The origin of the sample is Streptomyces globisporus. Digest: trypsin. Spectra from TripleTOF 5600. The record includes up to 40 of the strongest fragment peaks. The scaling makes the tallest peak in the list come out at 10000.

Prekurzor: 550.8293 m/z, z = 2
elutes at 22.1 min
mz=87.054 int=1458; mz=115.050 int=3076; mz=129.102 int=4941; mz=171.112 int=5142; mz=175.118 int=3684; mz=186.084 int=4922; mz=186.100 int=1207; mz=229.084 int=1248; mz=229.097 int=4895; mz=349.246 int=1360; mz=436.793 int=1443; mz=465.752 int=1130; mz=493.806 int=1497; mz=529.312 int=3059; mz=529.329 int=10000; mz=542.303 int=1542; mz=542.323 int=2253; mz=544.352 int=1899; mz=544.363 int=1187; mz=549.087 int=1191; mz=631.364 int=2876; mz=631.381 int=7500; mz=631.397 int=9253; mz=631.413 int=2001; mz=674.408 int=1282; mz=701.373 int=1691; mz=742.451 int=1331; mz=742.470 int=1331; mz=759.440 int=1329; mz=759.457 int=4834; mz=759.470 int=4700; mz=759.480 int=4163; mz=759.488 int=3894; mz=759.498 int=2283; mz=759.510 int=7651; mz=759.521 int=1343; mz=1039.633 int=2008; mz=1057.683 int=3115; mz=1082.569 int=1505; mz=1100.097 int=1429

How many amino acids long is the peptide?
9 amino acid residues.

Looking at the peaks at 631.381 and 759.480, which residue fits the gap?
The spacing comes out at 128.099. That corresponds to lysine (K), residue mass 128.095.

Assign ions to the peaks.
631.381 -> y5 | 229.097 -> b2 | 759.480 -> y6 | 175.118 -> y1 | 115.050 -> b1 | 542.323 -> p-NH3++ | 544.352 -> y4 | 493.806 -> y8++ | 87.054 -> a1 | 436.793 -> y7++ | 742.451 -> y6-NH3

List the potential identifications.
#1 [Carbamyl]-ANIKSQIKR (strong)

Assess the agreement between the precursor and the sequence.
Using the theoretical m/z of 550.8304, one obtains an error of -1.9 ppm.

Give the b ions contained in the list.
b1 and b2.